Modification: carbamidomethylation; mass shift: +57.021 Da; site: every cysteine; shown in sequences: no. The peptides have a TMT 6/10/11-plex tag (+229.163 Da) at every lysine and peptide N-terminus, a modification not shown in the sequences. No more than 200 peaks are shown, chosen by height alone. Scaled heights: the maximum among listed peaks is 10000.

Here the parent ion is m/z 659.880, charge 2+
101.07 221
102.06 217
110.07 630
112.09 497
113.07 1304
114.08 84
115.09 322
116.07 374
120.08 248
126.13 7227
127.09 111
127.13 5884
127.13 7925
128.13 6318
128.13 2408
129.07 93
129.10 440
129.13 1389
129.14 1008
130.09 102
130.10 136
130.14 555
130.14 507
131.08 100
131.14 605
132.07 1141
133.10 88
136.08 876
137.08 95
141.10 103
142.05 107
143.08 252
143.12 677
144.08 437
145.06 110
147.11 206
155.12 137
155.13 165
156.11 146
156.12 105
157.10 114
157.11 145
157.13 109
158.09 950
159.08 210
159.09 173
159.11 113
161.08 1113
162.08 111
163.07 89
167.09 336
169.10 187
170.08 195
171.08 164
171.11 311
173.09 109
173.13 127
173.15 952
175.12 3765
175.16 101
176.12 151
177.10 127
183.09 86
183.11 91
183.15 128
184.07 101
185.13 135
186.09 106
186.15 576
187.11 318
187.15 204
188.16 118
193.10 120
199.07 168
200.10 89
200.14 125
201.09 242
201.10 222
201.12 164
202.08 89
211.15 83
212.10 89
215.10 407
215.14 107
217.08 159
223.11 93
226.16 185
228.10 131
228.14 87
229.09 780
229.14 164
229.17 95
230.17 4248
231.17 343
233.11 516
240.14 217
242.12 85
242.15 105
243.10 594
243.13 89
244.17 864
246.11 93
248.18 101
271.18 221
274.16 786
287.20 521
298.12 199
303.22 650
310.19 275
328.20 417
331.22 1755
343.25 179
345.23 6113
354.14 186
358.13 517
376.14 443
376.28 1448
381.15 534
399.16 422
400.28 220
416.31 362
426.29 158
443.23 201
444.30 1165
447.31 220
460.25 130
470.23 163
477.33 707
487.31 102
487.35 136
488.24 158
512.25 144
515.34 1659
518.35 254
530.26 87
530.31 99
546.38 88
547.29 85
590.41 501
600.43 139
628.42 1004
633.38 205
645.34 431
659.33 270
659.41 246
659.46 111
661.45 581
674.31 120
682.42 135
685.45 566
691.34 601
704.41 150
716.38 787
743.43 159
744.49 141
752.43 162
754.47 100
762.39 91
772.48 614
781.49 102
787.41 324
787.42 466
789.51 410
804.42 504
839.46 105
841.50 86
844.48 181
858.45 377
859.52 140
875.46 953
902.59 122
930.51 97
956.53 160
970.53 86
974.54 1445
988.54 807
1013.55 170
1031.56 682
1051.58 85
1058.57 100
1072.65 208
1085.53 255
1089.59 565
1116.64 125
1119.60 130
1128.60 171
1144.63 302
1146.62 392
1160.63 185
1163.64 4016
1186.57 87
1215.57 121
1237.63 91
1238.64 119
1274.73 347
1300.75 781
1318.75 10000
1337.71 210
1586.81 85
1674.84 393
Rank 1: TIALGSSDGLR
How sure: almost certain, 99%
Mods: only the fixed ones
Monoisotopic mass: 1317.7455 Da
Bonds covered: 10 of 10
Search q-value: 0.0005
Protein match: ATP synthase subunit beta (atpD, Q0K5M7)
Location: 60-70
Organism: Cupriavidus necator
Measured neutral mass: 1317.745 Da
Residues whose order the peaks leave open: none
Peaks accounted for: y1 +R (175.12), y3 +GL (345.23), y4 +D (460.25), y5 +S (547.29), y7 +GS (691.34), y8 +L (804.42), y9 +A (875.46), y10 +I (988.54), b1 +T (331.22), b2 +I (444.30), b3 +A (515.34), b4 +L (628.42), b5 +G (685.45), b6 +S (772.48), b7 +S (859.52), b8 +D (974.54), b9 +G (1031.56), y1-H2O (157.11), y1-NH3 (158.09), y2-NH3 (271.18), y3-NH3 (328.20), y4-NH3 (443.23), y5-NH3 (530.26), y7-NH3 (674.31), y10-H2O (970.53), b2-H2O (426.29), b6-H2O (754.47), b7-H2O (841.50), b8-H2O (956.53), b9-H2O (1013.55), a1 (303.22), a2 (416.31), a3 (487.35), a4 (600.43), a6 (744.49), precursor (1318.75), int. ALG (242.15), immonium R-NH3 (112.09), cleaved tag (230.17), reporter (126.13), reporter (127.13), reporter (127.13), reporter (128.13), reporter (128.13), reporter (129.13), reporter (129.14), reporter (130.14), reporter (130.14), reporter (131.14), y1 13C (176.12), cleaved tag 13C (231.17)

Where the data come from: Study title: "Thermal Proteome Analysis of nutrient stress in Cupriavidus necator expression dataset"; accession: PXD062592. Sample source (organism): Cupriavidus necator H16. The sample: strain: H16; material: cells. The digesting enzyme was trypsin. Instrument = Q Exactive. Where isotope peaks gave a fragment's charge, it was converted to its singly charged m/z.